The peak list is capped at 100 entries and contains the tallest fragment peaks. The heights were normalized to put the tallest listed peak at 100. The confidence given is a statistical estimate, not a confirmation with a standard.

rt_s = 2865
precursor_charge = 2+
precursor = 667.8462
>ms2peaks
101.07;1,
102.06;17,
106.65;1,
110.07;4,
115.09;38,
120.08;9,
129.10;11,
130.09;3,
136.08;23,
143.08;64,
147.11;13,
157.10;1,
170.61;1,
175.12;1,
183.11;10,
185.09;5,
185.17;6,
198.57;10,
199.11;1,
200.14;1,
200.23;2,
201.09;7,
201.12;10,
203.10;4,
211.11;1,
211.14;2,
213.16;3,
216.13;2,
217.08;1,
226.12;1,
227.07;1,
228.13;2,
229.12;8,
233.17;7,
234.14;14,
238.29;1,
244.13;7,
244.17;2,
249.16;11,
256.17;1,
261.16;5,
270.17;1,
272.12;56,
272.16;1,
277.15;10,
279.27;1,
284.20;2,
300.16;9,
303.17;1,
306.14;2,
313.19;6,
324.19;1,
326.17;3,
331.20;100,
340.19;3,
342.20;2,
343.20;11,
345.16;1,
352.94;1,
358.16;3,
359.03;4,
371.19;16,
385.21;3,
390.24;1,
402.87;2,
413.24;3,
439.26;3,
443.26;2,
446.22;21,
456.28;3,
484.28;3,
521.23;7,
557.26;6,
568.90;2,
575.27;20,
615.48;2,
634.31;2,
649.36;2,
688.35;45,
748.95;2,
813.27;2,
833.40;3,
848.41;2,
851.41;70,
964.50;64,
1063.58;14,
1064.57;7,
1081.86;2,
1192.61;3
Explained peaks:
  331.20 y3
  851.41 y7
  143.08 b2
  964.50 y8
  272.12 b3
  688.35 y6
  115.09 a2
  136.08 imm Y
  446.22 y4
  575.27 y5
  102.06 imm E
  371.19 b4
  234.14 y2
  1063.58 y9
  147.11 y1
  249.16 internal LY-CO
  129.10 y1-H2O
  343.20 a4
  201.12 internal EV-CO
  277.15 internal LY
  300.16 internal AEV
  229.12 internal EV
  521.23 internal YLED
  201.09 internal AE
  244.13 a3
  313.19 y3-H2O
  185.17 internal VL-CO
  557.26 y5-H2O
  185.09 internal PS
  484.28 b5
  456.28 a5
  1192.61 y10
  413.24 internal AEVL
  358.16 internal LED
  833.40 y7-H2O
  213.16 internal VL
  130.09 y1-NH3
  216.13 y2-H2O
  342.20 internal EVL
  390.24 internal LYL
  211.11 internal EV-H2O
  324.19 internal EVL-H2O
  157.10 internal PS-CO
Matches:
1) AAEVLYLEDPSK, probability 0.99
Precursor mass error: +1.0 ppm | Bonds covered: 10 of 11 | From protein: Signal recognition particle 9 kDa protein (A0A5K4FD68) | Species: Schistosoma mansoni | Observed mass: 1333.678 Da

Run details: Organism: Schistosoma mansoni. The sample: material: esophageal fragment; time: adult, 45 days after mouse infection. Proteins were cut into peptides with trypsin.